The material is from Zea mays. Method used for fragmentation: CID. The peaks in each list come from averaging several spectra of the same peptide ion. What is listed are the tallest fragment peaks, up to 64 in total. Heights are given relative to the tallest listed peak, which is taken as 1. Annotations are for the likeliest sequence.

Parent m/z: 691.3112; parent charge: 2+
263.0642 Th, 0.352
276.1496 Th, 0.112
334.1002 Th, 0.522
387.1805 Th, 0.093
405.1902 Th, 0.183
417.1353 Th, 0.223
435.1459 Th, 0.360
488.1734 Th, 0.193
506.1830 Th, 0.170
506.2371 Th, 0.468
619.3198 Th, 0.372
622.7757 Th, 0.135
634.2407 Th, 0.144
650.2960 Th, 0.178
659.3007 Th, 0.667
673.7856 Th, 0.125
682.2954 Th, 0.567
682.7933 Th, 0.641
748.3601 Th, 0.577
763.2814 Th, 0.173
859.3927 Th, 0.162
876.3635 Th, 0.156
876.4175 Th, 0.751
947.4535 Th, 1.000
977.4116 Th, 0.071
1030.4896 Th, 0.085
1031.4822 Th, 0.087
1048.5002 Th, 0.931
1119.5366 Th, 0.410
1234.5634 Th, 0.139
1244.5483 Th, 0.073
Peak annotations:
| m/z | ion |
|---|---|
| 276.1496 | y2 +EK |
| 405.1902 | y3 +E |
| 506.2371 | y4 +T |
| 619.3198 | y5 +L |
| 748.3601 | y6 +E |
| 876.4175 | y7 +Q |
| 947.4535 | y8 +A |
| 1048.5002 | y9 +T |
| 1119.5366 | y10 +A |
| 1234.5634 | y11 +D |
| 263.0642 | b2 +M(ox)D |
| 334.1002 | b3 +A |
| 435.1459 | b4 +T |
| 506.1830 | b5 +A |
| 634.2407 | b6 +Q |
| 763.2814 | b7 +E |
| 876.3635 | b8 +L |
| 977.4116 | b9 +T |
| 387.1805 | y3-H2O |
| 859.3927 | y7-NH3 |
| 1030.4896 | y9-H2O |
| 1031.4822 | y9-NH3 |
| 417.1353 | b4-H2O |
| 488.1734 | b5-H2O |
| 659.3007 | precursor-CH4SO++ |
| 682.2954 | precursor-H2O++ |
| 682.7933 | precursor-NH3++ |
Putative IDs:
1. M(ox)DATAQELTEEK - high, 99%
Chemical formula: C55H92N14O25S | Theoretical neutral mass: 1380.6079 Da | Explained intensity: 95% | Source protein: Malate dehydrogenase, cytoplasmic (Q08062) | Organism: Zea mays